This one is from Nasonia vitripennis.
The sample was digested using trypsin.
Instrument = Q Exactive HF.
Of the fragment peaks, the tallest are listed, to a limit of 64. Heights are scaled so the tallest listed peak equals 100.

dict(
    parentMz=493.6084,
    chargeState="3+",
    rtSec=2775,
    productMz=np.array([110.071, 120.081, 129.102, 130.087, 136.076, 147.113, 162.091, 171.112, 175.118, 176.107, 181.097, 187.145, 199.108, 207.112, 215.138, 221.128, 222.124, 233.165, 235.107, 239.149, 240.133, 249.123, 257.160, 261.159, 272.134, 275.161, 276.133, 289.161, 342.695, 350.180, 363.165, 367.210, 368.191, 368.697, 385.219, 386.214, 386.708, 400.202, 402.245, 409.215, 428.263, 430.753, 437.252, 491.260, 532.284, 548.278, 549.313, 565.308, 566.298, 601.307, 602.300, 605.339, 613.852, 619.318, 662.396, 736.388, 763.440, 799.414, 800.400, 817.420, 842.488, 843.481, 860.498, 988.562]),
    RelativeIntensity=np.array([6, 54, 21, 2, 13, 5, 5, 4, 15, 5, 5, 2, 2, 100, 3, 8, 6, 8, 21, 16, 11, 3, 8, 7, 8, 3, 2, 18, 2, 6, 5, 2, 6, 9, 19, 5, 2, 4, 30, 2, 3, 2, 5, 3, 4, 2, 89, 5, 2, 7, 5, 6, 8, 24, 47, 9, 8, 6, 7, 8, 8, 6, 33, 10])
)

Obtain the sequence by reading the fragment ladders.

Precursor record: m/z 493.6084 | charge 3+ | neutral mass 1477.803 Da.

y series, read from the C-terminus, starting from water plus a proton (19.018):
y1 175.118: +156.100 = R
y2 289.161: +114.043 = N
y3 402.245: +113.084 = L/I
y4 549.313: +147.068 = F
y5 662.396: +113.083 = L/I
y6 763.440: +101.044 = T
y7 860.498: +97.058 = P
y8 988.562: +128.064 = Q
Gap from the last y ion to MH+: 490.25 = a gap, left open

b series (read from the N-terminus; start 1.007, a proton):
b2 235.107: +234.100 = a gap that could be A + Y, or F + S, or H + P
b3 363.165: +128.058 = Q
b4 491.260: +128.095 = K
b5 619.318: +128.058 = Q
b7 817.420: +198.102 = a gap that could be P + T

Partial sequence: [gap 234.100]QKQPTLFLNR. Each L may be isoleucine.

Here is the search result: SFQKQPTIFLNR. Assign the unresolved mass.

SF accounts for the 234.100 gap (calc. 234.100).
Its calculated mass is 1477.804 Da, and the precursor gives 1477.803.

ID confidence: 99%
Matched peaks:
- 120.081: F immonium
- 171.112: internal-PT-28
- 175.118: y1
- 181.097: internal-PT-18
- 187.145: internal-TI-28
- 199.108: internal-PT
- 207.112: a2
- 215.138: internal-TI
- 233.165: internal-IF-28
- 235.107: b2
- 257.160: internal-QK
- 261.159: internal-IF
- 272.134: y2-17
- 275.161: y4^2
- 276.133: internal-FQ
- 289.161: y2
- 350.180: b6-17^2
- 363.165: b3
- 385.219: y3-17
- 402.245: y3
- 409.215: b7^2
- 430.753: y7^2
- 491.260: b4
- 532.284: y4-17
- 549.313: y4
- 601.307: b5-18
- 613.852: y10-18^2
- 619.318: b5
- 662.396: y5
- 763.440: y6
- 799.414: b7-18
- 817.420: b7
- 842.488: y7-18
- 860.498: y7
- 988.562: y8